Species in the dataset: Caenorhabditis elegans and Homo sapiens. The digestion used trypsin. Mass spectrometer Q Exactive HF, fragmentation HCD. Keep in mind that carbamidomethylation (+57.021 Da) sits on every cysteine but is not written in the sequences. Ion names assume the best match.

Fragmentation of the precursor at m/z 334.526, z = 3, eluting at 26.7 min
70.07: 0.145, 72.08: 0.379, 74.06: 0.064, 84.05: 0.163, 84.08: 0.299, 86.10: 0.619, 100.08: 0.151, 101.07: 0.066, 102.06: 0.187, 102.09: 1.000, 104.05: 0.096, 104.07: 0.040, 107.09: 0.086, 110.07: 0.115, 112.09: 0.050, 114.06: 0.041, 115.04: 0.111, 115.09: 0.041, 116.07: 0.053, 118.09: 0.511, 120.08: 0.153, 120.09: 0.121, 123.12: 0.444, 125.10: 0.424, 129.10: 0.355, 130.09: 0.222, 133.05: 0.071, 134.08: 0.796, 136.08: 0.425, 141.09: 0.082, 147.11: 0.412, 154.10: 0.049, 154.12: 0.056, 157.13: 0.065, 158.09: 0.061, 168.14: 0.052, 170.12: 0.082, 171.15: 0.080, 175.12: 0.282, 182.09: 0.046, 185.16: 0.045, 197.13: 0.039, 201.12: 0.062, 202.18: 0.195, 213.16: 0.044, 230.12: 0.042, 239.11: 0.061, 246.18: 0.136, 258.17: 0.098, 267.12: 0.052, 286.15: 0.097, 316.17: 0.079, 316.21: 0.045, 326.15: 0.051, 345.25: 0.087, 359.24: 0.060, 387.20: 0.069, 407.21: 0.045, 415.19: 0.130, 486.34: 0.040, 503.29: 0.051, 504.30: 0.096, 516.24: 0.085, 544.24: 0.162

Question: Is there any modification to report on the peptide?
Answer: None to report.

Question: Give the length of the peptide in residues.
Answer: Peptide length = 8 residues.

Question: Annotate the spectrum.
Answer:
ion	m/z
y1	147.11
y1²⁺	74.06
y2	246.18
y3	345.25
b2	286.15
b3	415.19
b4	544.24
y1-H2O	129.10
y1-NH3	130.09
a3	387.20
a4	516.24
imm(V)	72.08
imm(E-H2O)	84.05
imm(K-NH3)	84.08
imm(L/I)	86.10
imm(E)	102.06
imm(R-NH3)	112.09

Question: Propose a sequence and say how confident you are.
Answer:
1. REEEIVVK | very strong, 99%

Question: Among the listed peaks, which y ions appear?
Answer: y1, y2 and y3.

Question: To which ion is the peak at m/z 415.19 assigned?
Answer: The peak at m/z 415.19 is assigned to b3, which represents the first 3 residues (REE), charge 1+.